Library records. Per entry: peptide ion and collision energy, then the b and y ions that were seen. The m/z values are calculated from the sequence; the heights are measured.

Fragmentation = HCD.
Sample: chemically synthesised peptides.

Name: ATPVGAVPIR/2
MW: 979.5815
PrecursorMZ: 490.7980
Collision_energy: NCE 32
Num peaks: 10
173.0921 5 b2
175.1190 3 y1
385.2558 11 y3
404.7556 44 y8++
455.2794 1 y9++
484.3242 7 y4
555.3613 6 y5
612.3828 100 y6
711.4512 28 y7
808.5040 23 y8

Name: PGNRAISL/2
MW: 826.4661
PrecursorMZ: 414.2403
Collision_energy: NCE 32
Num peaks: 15
132.1019 30 y1
155.0815 7 b2
213.1164 8 b4++
219.1339 34 y2
248.6350 35 b5++
269.1244 2 b3
305.1770 15 b6++
348.6930 14 b7++
425.2256 14 b4
496.2627 45 b5
559.3562 3 y5
609.3467 36 b6
673.3992 17 y6
696.3787 12 b7
730.4206 100 y7

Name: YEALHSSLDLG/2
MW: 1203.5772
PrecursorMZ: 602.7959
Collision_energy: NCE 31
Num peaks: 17
189.1234 39 y2
293.1132 35 b2
304.1503 3 y3
364.1503 9 b3
394.6823 2 b7++
451.2243 3 b8++
477.2344 2 b4
508.7378 37 b9++
614.2933 16 b5
701.3253 10 b6
728.3574 3 y7
788.3574 8 b7
841.4414 2 y8
901.4414 7 b8
912.4785 9 y9
1016.4683 100 b9
1041.5211 3 y10

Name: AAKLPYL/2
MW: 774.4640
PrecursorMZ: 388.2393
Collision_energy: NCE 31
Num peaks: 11
132.1019 81 y1
143.0815 12 b2
241.1603 10 b5++
271.1765 21 b3
295.1652 32 y2
384.2605 100 b4
392.2180 67 y3
481.3133 49 b5
505.3021 11 y4
633.3970 11 y5
644.3766 29 b6

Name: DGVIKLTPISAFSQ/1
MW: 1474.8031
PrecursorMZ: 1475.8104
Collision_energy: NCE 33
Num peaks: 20
147.0764 7 y1
234.1084 9 y2
272.1241 100 b3
381.1768 5 y3
385.2082 45 b4
513.3031 12 b5
539.2460 11 y5
626.3872 78 b6
727.4349 89 b7
749.3828 91 y7
824.4876 9 b8
850.4305 25 y8
937.5717 11 b9
1024.6038 4 b10
1091.6095 18 y10
1095.6409 8 b11
1204.6936 6 y11
1242.7092 6 b12
1329.7413 4 b13
1360.7834 9 y13

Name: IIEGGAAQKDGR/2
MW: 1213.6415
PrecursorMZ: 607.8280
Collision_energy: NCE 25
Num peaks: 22
175.1190 2 y1
227.1754 42 b2
232.1404 62 y2
347.1674 4 y3
356.2180 9 b3
413.2395 1 b4
430.2227 31 y9++
470.2609 1 b5
475.2623 5 y4
494.7440 100 y10++
541.2980 4 b6
551.2860 41 y11++
603.3209 8 y5
612.3351 3 b7
674.3580 16 y6
740.3937 1 b8
745.3951 9 y7
802.4166 11 y8
859.4380 40 y9
983.5156 49 b10
988.4807 88 y10
1101.5647 4 y11

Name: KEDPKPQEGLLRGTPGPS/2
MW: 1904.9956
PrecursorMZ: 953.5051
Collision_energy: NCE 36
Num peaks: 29
203.1026 29 y2
258.1448 4 b2
260.1241 10 y3
357.1768 50 y4
373.1718 75 b3
458.2245 3 y5
470.2245 5 b4
598.3195 33 b5
606.3226 1 y12++
654.8489 60 y13++
671.3471 7 y7
695.3723 1 b6
696.3857 2 b12++
718.8964 16 y14++
767.4229 81 y15++
775.4203 4 b14++
784.4312 8 y8
823.4308 2 b7
824.9363 4 y16++
852.4574 4 b16++
889.4576 3 y17++
897.5153 3 y9
900.9838 2 b17++
954.5367 25 y10
1083.5793 15 y11
1211.6378 8 y12
1308.6907 100 y13
1436.7856 2 y14
1533.8384 6 y15

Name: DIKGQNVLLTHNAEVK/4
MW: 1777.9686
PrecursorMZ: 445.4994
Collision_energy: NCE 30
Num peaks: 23
147.1128 57 y1
229.1183 23 b2
246.1812 75 y2
328.6718 8 b6++
349.1850 61 y6++
357.2133 8 b3
378.2060 4 b7++
399.7089 100 y7++
414.2347 3 b4
446.2609 22 y4
456.2509 94 y8++
512.7929 89 y9++
517.6265 19 y14+++
542.2933 35 b5
560.3038 48 y5
562.3271 9 y10++
619.3486 3 y11++
656.3362 80 b6
697.3628 55 y6
711.8886 3 y13++
755.4046 12 b7
798.4105 74 y7
911.4945 19 y8

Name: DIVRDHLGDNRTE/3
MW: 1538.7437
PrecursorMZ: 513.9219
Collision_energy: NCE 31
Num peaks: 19
148.0604 2 y1
229.1183 11 b2
368.6905 46 b6++
402.6960 13 y7++
405.2092 3 y3
425.2325 13 b7++
453.7432 6 b8++
471.2254 11 y8++
511.2567 10 b9++
519.2521 33 y4
599.3148 14 b5
606.7894 10 y10++
634.2791 13 y5
656.3237 53 y11++
691.3005 100 y6
712.8657 1 y12++
736.3737 65 b6
804.3846 19 y7
941.4435 1 y8

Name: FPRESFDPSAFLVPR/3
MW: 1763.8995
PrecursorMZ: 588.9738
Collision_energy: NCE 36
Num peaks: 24
175.1190 12 y1
245.1284 2 b2
272.1717 27 y2
316.2000 2 y5++
371.2401 33 y3
401.2296 2 b3
440.2034 12 b7++
443.7609 4 y8++
484.3242 59 y4
488.7298 2 b8++
530.2722 3 b4
532.2458 2 b9++
567.7643 2 b10++
617.3042 11 b5
618.3246 3 y11++
631.3926 65 y5
702.4297 42 y6
764.3726 10 b6
789.4617 32 y7
809.4229 2 y14++
879.3995 100 b7
886.5145 19 y8
1063.4844 3 b9
1134.5215 7 b10

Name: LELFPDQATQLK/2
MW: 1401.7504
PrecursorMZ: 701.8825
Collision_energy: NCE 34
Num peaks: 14
147.1128 5 y1
243.1339 100 b2
260.1969 5 y2
356.2180 27 b3
388.2554 4 y3
450.7429 20 y8++
489.3031 10 y4
524.2771 5 y9++
560.3402 7 y5
688.3988 11 y6
803.4258 9 y7
900.4785 72 y8
1047.5470 13 y9
1160.6310 6 y10